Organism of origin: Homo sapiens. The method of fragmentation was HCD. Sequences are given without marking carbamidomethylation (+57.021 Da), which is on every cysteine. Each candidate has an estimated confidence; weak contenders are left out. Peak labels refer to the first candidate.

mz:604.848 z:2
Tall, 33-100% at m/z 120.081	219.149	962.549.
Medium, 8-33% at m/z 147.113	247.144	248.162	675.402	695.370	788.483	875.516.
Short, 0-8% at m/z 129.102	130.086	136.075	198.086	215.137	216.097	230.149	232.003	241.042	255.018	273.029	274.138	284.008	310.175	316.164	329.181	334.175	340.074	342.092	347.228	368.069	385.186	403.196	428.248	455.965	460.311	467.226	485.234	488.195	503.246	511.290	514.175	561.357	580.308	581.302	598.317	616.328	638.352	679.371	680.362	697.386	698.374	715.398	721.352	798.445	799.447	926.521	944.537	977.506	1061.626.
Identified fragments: imm. F = 120.081 | y1-H2O = 129.102 | y1-NH3 = 130.086 | y1 = 147.113 | internal-NT-H2O = 198.086 | internal-TL = 215.137 | internal-NT = 216.097 | a2 = 219.149 | y2-H2O = 230.149 | b2 = 247.144 | y2 = 248.162 | internal-VSS = 274.138 | b3-H2O = 316.164 | internal-INT = 329.181 | b3 = 334.175 | y3 = 347.228 | b4-H2O = 403.196 | internal-NTLV = 428.248 | y4 = 460.311 | y5 = 561.357 | y6 = 675.402 | y7 = 788.483 | y8 = 875.516 | y9-H2O = 944.537 | y9 = 962.549 | y10 = 1061.626
Suggested sequence: FVSSINTLVTK
Confidence: 0.99
Elemental formula: C55H93N13O17; Intensity explained: 83%; Backbone bonds with an ion: 10 of 10; Protein match: Arfaptin-2 (ARFIP2, P53365); Protein positions: 206-216; Neutral mass: 1207.681 Da; Residues whose order the peaks leave open: none